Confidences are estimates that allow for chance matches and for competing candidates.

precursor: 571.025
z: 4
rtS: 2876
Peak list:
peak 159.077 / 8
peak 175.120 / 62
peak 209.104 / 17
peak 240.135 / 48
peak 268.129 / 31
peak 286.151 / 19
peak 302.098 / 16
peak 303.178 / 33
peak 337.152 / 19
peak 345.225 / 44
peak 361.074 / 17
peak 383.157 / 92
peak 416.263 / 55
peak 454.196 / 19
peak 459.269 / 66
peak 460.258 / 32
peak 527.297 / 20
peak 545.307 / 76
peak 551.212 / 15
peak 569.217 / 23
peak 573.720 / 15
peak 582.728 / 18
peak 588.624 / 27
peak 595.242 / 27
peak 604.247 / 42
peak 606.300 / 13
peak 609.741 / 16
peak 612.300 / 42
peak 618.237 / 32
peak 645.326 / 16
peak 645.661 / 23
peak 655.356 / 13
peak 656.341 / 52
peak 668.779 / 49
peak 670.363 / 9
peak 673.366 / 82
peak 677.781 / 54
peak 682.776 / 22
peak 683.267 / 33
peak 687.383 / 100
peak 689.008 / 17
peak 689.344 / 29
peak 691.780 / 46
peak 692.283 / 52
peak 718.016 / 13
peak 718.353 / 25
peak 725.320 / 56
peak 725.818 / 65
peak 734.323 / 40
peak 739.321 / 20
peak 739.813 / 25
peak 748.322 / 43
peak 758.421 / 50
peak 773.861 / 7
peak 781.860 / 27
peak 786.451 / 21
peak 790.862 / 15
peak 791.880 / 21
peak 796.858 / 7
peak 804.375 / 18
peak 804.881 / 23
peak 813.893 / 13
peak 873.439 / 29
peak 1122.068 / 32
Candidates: unknown

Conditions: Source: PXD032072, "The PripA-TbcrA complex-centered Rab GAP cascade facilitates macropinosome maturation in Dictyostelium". The sample derives from Dictyostelium discoideum. Anti-GFP immunoprecipitation from cell lysates, SDS-PAGE, lane cut into three slices, in-gel trypsin digestion; Easy-nLC1000 C18 120 min gradient, Q Exactive top-15 DDA HCD. Proteins were subjected to digestion with trypsin. Peptides were fragmented with HCD and the spectra were recorded on Q Exactive.